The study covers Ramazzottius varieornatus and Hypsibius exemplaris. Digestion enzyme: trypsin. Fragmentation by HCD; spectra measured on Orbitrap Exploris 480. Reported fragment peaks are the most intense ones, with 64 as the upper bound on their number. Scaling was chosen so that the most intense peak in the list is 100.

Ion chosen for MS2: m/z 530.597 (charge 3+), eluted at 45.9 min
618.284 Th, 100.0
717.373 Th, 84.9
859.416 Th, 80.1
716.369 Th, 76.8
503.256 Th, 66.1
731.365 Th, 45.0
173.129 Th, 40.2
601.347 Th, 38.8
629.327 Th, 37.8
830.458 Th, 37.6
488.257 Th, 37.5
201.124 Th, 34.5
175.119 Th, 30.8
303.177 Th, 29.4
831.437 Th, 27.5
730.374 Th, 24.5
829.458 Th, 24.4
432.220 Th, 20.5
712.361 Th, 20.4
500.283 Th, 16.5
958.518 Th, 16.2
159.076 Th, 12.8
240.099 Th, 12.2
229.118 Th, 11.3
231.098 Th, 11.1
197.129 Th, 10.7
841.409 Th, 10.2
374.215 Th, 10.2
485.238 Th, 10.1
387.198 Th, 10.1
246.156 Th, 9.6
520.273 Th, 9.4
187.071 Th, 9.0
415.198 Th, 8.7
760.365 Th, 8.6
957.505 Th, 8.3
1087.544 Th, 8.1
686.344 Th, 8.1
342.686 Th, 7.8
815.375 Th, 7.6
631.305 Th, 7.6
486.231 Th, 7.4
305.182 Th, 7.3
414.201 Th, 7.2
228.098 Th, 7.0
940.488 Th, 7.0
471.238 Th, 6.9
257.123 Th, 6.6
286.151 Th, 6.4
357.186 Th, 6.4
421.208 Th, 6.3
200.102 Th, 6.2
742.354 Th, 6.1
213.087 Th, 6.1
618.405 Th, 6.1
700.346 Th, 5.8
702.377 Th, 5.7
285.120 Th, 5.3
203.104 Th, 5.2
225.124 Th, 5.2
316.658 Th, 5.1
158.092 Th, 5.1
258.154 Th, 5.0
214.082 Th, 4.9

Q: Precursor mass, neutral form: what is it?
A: 1588.769 Da; that is (m/z − 1.00728) times 3.

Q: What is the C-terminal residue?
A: The residue is arginine (R).

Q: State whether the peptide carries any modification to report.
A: No, nothing to report.

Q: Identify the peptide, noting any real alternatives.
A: TRELETELDAEQR - confident

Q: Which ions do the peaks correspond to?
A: y1-NH3 at 158.092; internal DA-CO at 159.076; y1 at 175.119; internal DA at 187.071; internal LD-CO at 201.124; internal ET-CO at 203.104; internal ET-H2O at 213.087; internal LD at 229.118; internal ET at 231.098; b2 at 258.154; y2-NH3 at 286.151; y2 at 303.177; y6-H2O++ at 357.186; b3 at 387.198; y3-NH3 at 415.198; b7-H2O++ at 421.208; y3 at 432.220; y4-NH3 at 486.231; b4 at 500.283; y4 at 503.256; y5 at 618.284; b5 at 629.327; a6 at 702.377; b6-H2O at 712.361; b6 at 730.374; y6 at 731.365; b7-H2O at 841.409; b7 at 859.416